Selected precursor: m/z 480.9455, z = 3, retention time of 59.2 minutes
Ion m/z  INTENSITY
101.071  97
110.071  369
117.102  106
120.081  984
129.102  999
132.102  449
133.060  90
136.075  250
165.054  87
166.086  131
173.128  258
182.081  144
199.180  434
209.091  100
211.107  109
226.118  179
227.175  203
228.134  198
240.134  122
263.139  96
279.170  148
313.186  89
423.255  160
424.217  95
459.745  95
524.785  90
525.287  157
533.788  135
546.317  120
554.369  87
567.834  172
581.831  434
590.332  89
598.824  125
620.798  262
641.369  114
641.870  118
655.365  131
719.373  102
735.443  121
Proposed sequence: LLEKKGDIHGAFL
Confidence in the match: 0.90
Modifications: none
Elemental formula: C67H109N17O18
Calculated monoisotopic mass: 1439.8136 Da
Error: +0.7 ppm
Stretches of unproven order: E3-G10
Ions assigned:
110.071: imm(H)
120.081: imm(F)
132.102: y1
199.180: a2
227.175: b2
279.170: y2
546.317: b10^2
581.831: b11^2
598.824: y11-H2O^2
655.365: b12^2

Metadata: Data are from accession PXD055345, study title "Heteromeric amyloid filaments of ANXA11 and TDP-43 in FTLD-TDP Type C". Sample species: Homo sapiens. Sample conditions: material: prefrontal cortex, sarkosyl-insoluble filament extract; clinical group: FTLD-TDP type C; extract: sarkosyl-insoluble, chymotrypsin digest; fraction: 4. The protease here was chymotrypsin. The instrument was Q Exactive Plus, and the fragmentation method was HCD.